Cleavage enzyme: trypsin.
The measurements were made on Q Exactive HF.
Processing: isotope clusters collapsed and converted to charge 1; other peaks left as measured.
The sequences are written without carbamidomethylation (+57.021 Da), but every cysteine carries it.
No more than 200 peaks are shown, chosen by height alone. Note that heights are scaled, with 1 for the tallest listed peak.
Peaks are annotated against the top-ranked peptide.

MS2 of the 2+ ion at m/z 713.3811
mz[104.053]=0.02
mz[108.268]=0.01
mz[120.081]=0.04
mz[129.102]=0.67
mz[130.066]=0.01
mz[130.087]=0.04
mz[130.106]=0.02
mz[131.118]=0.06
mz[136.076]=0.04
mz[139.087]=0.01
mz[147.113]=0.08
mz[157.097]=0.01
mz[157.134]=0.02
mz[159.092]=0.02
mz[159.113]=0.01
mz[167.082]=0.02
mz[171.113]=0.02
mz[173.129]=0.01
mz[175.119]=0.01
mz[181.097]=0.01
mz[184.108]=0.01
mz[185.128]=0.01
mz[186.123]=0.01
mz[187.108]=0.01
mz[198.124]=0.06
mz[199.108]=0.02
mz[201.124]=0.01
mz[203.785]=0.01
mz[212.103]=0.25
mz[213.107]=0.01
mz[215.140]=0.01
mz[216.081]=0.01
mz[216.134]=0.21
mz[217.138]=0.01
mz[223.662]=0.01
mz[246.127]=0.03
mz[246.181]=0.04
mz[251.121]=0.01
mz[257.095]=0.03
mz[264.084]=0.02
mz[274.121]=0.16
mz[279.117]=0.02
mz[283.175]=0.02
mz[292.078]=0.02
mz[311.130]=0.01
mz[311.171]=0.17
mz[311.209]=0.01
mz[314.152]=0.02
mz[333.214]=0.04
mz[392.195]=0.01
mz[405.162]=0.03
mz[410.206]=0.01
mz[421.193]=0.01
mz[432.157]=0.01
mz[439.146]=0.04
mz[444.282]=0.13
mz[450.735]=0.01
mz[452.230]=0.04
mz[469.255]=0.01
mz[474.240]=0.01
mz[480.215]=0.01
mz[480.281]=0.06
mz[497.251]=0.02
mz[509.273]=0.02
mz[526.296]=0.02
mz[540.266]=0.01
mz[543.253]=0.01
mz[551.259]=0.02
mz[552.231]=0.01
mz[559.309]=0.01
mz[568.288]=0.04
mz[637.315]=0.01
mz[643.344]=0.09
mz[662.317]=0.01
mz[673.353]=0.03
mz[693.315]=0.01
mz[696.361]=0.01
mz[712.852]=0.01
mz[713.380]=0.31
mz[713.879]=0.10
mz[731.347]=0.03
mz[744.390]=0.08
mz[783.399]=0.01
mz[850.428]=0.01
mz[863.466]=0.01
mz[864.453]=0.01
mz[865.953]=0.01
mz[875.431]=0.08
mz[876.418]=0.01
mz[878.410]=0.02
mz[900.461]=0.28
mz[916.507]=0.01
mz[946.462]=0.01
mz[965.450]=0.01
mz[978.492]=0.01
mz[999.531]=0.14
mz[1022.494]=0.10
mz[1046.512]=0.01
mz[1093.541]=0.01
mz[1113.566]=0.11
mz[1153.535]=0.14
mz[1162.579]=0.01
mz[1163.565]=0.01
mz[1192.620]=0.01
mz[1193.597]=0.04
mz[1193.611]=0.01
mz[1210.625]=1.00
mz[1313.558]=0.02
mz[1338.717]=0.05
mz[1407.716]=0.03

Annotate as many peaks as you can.
120.08 imm(F), 129.10 y(1)-18, 130.09 y(1)-17, 130.11 y(1)-18+i, 136.08 imm(Y), 147.11 y(1), 159.09 imm(W), 159.11 int. SV-28, 184.11 int. PN-28, 187.11 int. SV, 198.12 b(2)-18, 199.11 b(2)-17, 212.10 int. PN, 213.11 int. PN+i, 216.13 b(2), 217.14 b(2)+i, 246.18 y(2), 311.17 int. PNV, 333.21 y(3), 410.21 b(4)-17, 450.74 y(7)(2+), 480.28 y(4), 497.25 int. PNVW, 509.27 b(5)-17, 526.30 b(5), 568.29 int. PNVWA, 643.34 y(5), 713.38 precursor(2+), 713.88 precursor(2+)+i, 731.35 int. PNVWAY, 900.46 y(7), 999.53 y(8), 1093.54 b(9), 1113.57 y(9), 1192.62 y(10)-18, 1193.60 y(10)-17, 1210.63 y(10), 1338.72 y(11)

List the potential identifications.
SKPNVWAYFSVK (prob. 99%)

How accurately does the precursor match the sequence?
Calculated m/z 713.3799 implies an error of +1.7 ppm.

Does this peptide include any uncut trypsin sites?
No, none.

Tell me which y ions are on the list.
y1, y2, y3, y4, y5, y7, y8, y9, y10 and y11.

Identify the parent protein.
Acetyl-CoA carboxylase 1 (ACC1, Q38970), residues 458 to 469 (shared; other genes: 3).